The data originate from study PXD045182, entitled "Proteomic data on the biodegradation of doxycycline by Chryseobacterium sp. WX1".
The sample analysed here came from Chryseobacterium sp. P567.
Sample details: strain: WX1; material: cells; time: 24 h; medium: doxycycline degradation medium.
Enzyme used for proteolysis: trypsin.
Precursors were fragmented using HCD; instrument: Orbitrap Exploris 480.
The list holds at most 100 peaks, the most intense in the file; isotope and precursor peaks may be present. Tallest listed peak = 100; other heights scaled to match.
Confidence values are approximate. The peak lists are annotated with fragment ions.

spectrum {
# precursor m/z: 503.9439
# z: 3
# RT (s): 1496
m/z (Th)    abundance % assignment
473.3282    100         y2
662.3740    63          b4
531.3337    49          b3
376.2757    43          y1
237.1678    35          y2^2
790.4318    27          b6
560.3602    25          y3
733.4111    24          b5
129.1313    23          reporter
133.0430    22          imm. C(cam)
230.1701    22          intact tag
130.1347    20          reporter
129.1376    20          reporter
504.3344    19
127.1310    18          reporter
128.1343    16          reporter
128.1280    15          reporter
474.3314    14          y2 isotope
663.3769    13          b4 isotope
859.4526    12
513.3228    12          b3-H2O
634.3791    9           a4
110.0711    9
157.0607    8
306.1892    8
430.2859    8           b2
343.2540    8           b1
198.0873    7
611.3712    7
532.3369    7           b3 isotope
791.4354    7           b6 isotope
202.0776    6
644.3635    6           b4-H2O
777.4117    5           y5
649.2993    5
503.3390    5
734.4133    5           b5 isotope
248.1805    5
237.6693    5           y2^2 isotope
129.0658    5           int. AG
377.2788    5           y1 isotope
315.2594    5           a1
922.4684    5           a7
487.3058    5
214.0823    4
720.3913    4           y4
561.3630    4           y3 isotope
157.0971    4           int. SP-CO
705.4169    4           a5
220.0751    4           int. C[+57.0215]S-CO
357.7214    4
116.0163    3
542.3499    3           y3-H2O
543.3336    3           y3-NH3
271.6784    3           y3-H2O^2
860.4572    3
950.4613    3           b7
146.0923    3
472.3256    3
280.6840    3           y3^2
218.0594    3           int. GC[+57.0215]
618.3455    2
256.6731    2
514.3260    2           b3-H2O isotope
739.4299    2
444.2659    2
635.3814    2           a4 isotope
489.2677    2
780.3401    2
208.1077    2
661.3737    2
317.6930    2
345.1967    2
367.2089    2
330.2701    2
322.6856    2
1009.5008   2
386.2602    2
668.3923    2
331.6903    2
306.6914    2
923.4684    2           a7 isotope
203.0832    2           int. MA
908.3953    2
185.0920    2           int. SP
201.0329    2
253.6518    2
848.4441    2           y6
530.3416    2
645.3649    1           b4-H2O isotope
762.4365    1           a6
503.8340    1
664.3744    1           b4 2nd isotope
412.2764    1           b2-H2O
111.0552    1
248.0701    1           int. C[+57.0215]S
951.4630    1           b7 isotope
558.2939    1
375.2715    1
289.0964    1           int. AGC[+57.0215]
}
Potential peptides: {"[+229.1629]-ISTMAGC[+57.0215]SPK[+229.1629]": 0.99}
Formula: C58[13C]8H114N14[15N]2O19S2
Mass error: +0.1 ppm
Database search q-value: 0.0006
Residues whose order the peaks leave open: none